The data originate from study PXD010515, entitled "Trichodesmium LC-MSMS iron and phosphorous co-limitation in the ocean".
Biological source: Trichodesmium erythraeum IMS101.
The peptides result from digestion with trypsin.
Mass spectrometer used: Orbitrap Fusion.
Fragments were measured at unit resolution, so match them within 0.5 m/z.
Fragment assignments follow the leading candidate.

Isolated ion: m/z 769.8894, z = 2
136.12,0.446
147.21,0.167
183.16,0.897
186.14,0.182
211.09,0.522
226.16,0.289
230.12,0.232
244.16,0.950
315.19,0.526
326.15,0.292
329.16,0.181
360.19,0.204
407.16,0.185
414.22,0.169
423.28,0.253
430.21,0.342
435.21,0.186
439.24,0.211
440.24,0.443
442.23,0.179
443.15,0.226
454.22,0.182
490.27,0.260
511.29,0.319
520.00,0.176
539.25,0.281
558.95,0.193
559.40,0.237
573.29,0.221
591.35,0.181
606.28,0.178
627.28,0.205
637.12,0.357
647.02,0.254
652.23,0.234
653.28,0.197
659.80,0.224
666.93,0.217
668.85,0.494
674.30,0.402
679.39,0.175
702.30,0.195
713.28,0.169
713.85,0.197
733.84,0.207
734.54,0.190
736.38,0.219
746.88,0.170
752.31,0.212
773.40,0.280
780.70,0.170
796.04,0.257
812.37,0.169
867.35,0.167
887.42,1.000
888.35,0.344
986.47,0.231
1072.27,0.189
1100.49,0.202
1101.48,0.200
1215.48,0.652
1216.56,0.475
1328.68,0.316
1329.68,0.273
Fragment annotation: 887.42 (y8) | 244.16 (y2) | 183.16 (a2) | 1215.48 (y11) | 315.19 (y3) | 211.09 (b2) | 1216.56 (y11 M+1) | 674.30 (y6) | 888.35 (y8 M+1) | 430.21 (y4) | 1328.68 (y12) | 226.16 (y2-18) | 773.40 (y7) | 1329.68 (y12 M+1) | 559.40 (y5) | 652.23 (b6) | 986.47 (y9) | 439.24 (b4) | 1100.49 (y10) | 713.28 (y13^2) | 147.21 (y1)
ID: LPIDNVNVDEDAPK, 99%
Modifications: none | Calculated monoisotopic mass: 1537.7624 Da | Precursor error: +1.2 ppm | Explained intensity: 47% | Cleavages seen: 13 of 13 | Protein match: Peptidase-like (Tery_2814, Q110T4) | Protein's organism: Trichodesmium erythraeum | Precursor neutral mass: 1537.764 Da